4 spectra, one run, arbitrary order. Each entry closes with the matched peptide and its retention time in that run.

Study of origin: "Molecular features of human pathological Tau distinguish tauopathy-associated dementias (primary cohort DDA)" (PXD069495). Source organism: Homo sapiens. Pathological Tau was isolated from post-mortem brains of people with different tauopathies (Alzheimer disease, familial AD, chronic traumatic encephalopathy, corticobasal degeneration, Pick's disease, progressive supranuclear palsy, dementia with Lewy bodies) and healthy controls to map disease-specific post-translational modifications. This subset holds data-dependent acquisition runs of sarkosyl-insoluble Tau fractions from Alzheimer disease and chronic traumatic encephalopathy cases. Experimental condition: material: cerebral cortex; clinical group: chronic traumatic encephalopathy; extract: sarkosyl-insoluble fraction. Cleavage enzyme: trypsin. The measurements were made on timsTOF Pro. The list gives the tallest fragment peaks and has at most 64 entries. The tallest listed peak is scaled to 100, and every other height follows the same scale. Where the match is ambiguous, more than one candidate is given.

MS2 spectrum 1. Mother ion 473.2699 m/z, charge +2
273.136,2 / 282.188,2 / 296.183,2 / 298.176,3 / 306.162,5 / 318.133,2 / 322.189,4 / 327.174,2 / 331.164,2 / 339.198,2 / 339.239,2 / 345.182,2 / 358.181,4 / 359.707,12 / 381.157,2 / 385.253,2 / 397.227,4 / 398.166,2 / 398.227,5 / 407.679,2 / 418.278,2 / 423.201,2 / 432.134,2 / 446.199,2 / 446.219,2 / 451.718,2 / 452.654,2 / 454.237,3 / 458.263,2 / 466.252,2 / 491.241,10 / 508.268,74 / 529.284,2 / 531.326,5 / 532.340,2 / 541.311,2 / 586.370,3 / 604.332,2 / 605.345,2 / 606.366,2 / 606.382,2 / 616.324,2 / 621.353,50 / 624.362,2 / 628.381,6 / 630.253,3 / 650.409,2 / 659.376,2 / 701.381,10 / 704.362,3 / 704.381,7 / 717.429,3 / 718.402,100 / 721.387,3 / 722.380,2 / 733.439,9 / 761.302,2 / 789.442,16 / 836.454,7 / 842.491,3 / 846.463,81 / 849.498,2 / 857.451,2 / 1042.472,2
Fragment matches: 322.189 y2 +FR, 508.268 y3 +W, 621.353 y4 +I, 718.402 y5 +P, 359.707 y5 2+, 789.442 y6 +A, 846.463 y7 +G, 491.241 y3-NH3, 604.332 y4-NH3, 701.381 y5-NH3, 397.227 internal PIW
Best match: VGAPIWFR
ID confidence: 99%
RT (min): 60.9

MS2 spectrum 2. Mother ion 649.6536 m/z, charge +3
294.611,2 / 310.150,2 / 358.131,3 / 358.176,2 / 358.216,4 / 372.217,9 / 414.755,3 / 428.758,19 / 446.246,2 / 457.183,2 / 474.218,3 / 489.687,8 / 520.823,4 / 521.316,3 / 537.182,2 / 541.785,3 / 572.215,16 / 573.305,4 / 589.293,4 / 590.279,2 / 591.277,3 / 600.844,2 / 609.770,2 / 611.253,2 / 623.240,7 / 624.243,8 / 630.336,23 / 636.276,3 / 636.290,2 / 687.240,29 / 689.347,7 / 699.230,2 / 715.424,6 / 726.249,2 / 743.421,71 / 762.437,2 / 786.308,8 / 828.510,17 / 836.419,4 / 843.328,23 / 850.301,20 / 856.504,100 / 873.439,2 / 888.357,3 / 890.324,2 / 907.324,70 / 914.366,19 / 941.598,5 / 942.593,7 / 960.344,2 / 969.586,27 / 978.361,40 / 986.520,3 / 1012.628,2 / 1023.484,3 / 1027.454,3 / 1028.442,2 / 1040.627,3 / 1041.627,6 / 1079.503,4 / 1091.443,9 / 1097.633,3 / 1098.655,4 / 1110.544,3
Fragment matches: 310.150 y3 +GPH, 457.183 y4 +M[+15.9949], 572.215 y5 +D, 687.240 y6 +D, 850.301 y7 +Y, 907.324 y8 +G, 978.361 y9 +A, 489.687 y9 2+, 1091.443 y10 +I, 573.305 b5, 630.336 b6 +G, 743.421 b7 +L, 372.217 b7 2+, 856.504 b8 +L, 428.758 b8 2+, 969.586 b9 +I, 1040.627 b10 +A, 520.823 b10 2+, 1097.633 b11 +G, 623.240 y6-CH4SO, 786.308 y7-CH4SO, 843.328 y8-CH4SO, 914.366 y9-CH4SO, 960.344 y9-H2O, 1027.454 y10-CH4SO, 715.424 a7, 828.510 a8, 941.598 a9, 1012.628 a10
Best match: RPYGVGLLIAGYDDM[+15.9949]GPH
ID confidence: 98%
RT (min): 67.9

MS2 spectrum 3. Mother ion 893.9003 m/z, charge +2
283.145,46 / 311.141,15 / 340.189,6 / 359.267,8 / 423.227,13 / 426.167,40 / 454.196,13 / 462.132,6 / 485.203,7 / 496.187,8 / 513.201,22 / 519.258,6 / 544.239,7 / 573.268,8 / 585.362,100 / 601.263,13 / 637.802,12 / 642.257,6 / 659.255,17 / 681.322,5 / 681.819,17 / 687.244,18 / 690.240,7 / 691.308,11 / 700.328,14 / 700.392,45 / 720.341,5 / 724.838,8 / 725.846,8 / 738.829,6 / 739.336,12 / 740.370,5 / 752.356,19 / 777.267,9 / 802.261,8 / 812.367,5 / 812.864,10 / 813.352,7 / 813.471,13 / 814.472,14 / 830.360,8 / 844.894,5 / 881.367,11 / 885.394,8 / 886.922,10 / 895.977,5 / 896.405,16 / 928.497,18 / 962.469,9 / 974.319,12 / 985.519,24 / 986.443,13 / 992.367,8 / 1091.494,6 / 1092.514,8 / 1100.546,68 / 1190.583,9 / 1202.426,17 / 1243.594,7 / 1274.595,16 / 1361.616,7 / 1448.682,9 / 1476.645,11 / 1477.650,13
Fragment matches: 359.267 y3 +IVK, 585.362 y5 +PE, 700.392 y6 +D, 813.471 y7 +L, 928.497 y8 +D, 985.519 y9 +G, 1100.546 y10 +N[+0.9840], 1274.595 y11 +C[+71.0371], 637.802 y11 2+, 1361.616 y12 +S, 681.322 y12 2+, 1476.645 y13 +D, 738.829 y13 2+, 812.367 y14 2+ +F, 311.141 b2 +YF, 426.167 b3 +D, 513.201 b4 +S, 687.244 b5 +C[+71.0371], 802.261 b6 +N[+0.9840], 974.319 b8 +GD, 1202.426 b10 +LD, 283.145 a2, 485.203 a4, 885.394 precursor-NH3 2+, 340.189 internal PEI, 462.132 internal C[+71.0371]N[+0.9840]GD, 814.472 y7 isotope, 1477.650 y13 isotope
Best match: YFDSC[+71.0371]N[+0.9840]GDLDPEIVK
ID confidence: 99%
RT (min): 64.8

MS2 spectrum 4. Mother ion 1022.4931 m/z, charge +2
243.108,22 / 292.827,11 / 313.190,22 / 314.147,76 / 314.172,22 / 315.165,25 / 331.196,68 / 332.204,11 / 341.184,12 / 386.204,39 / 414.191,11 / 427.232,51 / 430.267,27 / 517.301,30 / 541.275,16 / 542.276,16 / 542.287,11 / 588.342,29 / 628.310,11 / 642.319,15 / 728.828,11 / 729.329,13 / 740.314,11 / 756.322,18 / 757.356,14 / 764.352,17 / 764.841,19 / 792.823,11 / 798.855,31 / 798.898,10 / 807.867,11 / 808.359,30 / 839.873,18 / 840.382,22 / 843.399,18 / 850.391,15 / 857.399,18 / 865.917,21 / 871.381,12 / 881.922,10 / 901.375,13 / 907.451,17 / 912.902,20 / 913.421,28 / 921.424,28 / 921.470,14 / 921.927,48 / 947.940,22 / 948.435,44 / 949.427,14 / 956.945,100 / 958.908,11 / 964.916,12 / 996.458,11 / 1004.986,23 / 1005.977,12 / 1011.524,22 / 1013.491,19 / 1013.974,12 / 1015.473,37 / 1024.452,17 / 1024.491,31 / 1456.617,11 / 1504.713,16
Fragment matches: 331.196 y3 +QAL, 430.267 y4 +V, 517.301 y5 +S, 588.342 y6 +A, 865.917 y16 2+, 243.108 b2 +NQ, 314.147 b3 +A, 427.232 b4 +L, 541.275 b5 +N, 642.319 b6 +T, 757.356 b7 +D, 871.381 b8 +N, 1456.617 b13, 728.828 b13 2+, 764.352 b14 2+ +A, 807.867 b15 2+ +S, 857.399 b16 2+ +V, 921.424 b17 2+ +Q, 956.945 b18 2+ +A, 313.190 y3-H2O, 314.172 y3-NH3, 740.314 b7-NH3, 798.855 b15-H2O 2+, 912.902 b17-NH3 2+, 947.940 b18-H2O 2+, 948.435 b18-NH3 2+, 843.399 a8, 1013.491 precursor-H2O 2+, 1013.974 precursor-NH3 2+, 315.165 internal SVQ, 386.204 internal ASVQ, 729.329 b13 2+ isotope, 921.927 b17 2+ isotope
Best match: NQALNTDNYGHDLASVQAL
ID confidence: 99%
RT (min): 66.7